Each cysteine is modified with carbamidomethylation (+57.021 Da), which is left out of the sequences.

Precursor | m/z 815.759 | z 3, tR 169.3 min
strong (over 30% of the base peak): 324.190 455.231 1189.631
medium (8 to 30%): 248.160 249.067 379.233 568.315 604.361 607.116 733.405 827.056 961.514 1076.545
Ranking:
- (pyro)-QVIMIFAGNEGLLDDIEVSAVTK [0.90]
Calculated monoisotopic mass: 2444.2509 Da; Cleavages seen: 9 of 22; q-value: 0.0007; Observed mass: 2444.255 Da; Order not fixed by the main ion series: Q1-I3, F6-L12, D15-I16, V18-V21, T22-K23
Peak labels: 248.160 (y2), 324.190 (b3), 455.231 (b4), 568.315 (b5), 604.361 (y6), 733.405 (y7), 961.514 (y9), 1076.545 (y10), 1189.631 (y11)

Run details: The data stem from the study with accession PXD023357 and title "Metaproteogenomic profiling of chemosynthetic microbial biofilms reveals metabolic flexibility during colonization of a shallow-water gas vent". Experimental condition: organism: microbial mat metagenome (Epsilon- and Gammaproteobacteria); material: filamentous microbial biofilm; setting: shallow-water marine gas vent, about 3 m depth; extract: total protein, Laemmli buffer and urea, in-gel trypsin digest; method: label-free nanoLC-MS/MS, C18, Q Exactive HF, data-dependent acquisition. Proteins were digested with trypsin.